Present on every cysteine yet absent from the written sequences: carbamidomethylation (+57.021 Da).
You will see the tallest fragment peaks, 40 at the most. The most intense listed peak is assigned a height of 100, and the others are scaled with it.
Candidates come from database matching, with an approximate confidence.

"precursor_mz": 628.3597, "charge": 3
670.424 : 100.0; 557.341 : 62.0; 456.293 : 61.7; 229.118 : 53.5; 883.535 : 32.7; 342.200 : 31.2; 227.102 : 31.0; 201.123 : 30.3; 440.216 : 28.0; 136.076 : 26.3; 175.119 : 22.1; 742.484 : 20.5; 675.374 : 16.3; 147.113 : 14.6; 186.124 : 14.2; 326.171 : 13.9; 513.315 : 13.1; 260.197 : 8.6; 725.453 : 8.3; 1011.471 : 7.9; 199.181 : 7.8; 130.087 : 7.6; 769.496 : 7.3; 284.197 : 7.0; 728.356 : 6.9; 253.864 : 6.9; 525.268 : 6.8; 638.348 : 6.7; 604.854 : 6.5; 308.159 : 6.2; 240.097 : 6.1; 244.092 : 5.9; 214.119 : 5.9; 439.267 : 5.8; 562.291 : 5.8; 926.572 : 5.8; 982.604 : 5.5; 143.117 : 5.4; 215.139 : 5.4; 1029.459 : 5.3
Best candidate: VELLGYPEVNVLTPALR
Posterior probability: 99%
Formula: C87H143N21O25 | Intensity explained: 79% | Source protein: Importin subunit alpha (NEMVEDRAFT_v1g195115, A7T055) | Location: 289-305 | Protein's organism: Nematostella vectensis
Peak annotations: 136.076 [imm Y] | 175.119 [y1] | 186.124 [internal-VN-CO] | 201.123 [a2] | 214.119 [internal-VN] | 215.139 [internal-LT] | 227.102 [internal-PE] | 229.118 [b2] | 284.197 [internal-LLG] | 308.159 [internal-PEV-H2O] | 326.171 [internal-PEV] | 342.200 [b3] | 439.267 [y4-NH3] | 440.216 [internal-PEVN] | 456.293 [y4] | 557.341 [y5] | 604.854 [y11++] | 670.424 [y6] | 675.374 [b6] | 769.496 [y7] | 883.535 [y8] | 982.604 [y9]

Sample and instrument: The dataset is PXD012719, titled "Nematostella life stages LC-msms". The sample was taken from Nematostella vectensis. Enzymatic digestion was performed using trypsin. Acquisition instrument: Q Exactive. Fragment m/z values are singly charged equivalents where a charge could be assigned, and as recorded otherwise.